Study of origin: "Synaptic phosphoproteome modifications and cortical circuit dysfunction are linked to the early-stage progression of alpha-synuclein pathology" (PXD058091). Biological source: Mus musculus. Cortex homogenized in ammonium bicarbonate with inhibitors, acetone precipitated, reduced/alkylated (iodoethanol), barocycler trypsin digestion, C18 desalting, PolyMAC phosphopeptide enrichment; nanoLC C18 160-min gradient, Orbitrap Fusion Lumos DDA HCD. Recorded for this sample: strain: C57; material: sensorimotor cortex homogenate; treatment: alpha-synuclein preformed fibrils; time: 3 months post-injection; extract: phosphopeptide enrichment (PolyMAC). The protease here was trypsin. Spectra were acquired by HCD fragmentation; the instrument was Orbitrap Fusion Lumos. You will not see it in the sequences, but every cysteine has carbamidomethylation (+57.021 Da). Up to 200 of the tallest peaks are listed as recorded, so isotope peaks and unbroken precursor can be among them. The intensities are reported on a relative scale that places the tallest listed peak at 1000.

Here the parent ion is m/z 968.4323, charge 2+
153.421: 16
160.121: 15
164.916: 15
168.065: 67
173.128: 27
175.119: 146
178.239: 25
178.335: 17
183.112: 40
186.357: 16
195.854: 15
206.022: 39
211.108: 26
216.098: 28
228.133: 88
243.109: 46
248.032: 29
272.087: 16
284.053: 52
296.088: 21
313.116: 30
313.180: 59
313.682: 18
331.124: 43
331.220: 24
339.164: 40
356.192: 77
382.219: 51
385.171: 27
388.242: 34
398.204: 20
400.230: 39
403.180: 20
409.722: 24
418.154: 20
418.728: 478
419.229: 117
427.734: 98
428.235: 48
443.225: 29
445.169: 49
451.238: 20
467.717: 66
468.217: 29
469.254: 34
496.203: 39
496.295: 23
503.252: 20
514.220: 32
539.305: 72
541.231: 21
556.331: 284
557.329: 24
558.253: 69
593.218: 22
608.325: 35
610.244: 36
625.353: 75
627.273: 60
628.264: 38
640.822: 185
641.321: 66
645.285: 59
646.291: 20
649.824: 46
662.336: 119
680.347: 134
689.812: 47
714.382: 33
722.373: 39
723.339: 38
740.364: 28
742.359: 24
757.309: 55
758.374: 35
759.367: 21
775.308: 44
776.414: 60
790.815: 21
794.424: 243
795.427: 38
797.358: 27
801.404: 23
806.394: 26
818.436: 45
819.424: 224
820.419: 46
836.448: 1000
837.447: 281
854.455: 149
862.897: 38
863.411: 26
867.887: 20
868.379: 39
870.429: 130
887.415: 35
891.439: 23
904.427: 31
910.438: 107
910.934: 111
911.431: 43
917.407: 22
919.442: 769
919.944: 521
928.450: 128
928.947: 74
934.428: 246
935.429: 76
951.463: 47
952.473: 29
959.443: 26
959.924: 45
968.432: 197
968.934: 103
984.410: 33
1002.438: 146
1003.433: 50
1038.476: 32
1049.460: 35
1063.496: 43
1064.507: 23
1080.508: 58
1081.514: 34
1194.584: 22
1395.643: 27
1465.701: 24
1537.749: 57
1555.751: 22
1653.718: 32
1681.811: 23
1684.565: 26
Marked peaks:
y1: 175.119
y2: 331.220
y3: 388.242
y5: 556.331
y6: 723.339
y8: 934.428
y8^2: 467.717
y9: 1049.460
y12^2: 689.812
b2: 228.133
b3: 356.192
b4: 443.225
b5: 558.253
b6: 645.285
b7: 758.374
b8: 887.415
b9: 1002.438
y5-NH3: 539.305
y6-H3PO4: 625.353
y8-H3PO4: 836.448
y8-NH3: 917.407
y8-H3PO4^2: 418.728
y9-H3PO4: 951.463
y10-H3PO4: 1080.508
y12-H3PO4^2: 640.822
y13-H3PO4: 1395.643
y16-H3PO4^2: 862.897
b2-NH3: 211.108
b3-NH3: 339.164
b5-NH3: 541.231
b6-H2O: 627.273
b6-NH3: 628.264
b7-H2O: 740.364
precursor-H3PO4^2: 919.442
precursor-NH3^2: 959.924
precursor^2: 968.432
int(QS): 216.098
int(NQ): 243.109
int(QSD-H2O): 313.116
int(QSD): 331.124
int(PAGR): 382.219
int(SDSI): 403.180
int(NQSD): 445.169
y8-H3PO4^2+i: 419.229
y8^2+i: 468.217
y5+i: 557.329
y12-H3PO4^2+i: 641.321
b6+i: 646.291
y8-H3PO4+i: 837.447
precursor-H3PO4^2+i: 919.944
y8+i: 935.429
y9-H3PO4+i: 952.473
precursor^2+i: 968.934
b9+i: 1003.433
y10-H3PO4+i: 1081.514
Best candidate: LNQSDSIEDPNS[+79.9663]PAGRR 99%
Share of listed intensity explained: 64% | Backbone bonds with an ion: 13 of 16 | Protein: Protein Hook homolog 3 (Hook3, Q8BUK6) | Protein's organism: Mus musculus | Precursor neutral mass: 1934.850 Da | Residues whose order the peaks leave open: L1-N2, P10-N11, P13-A14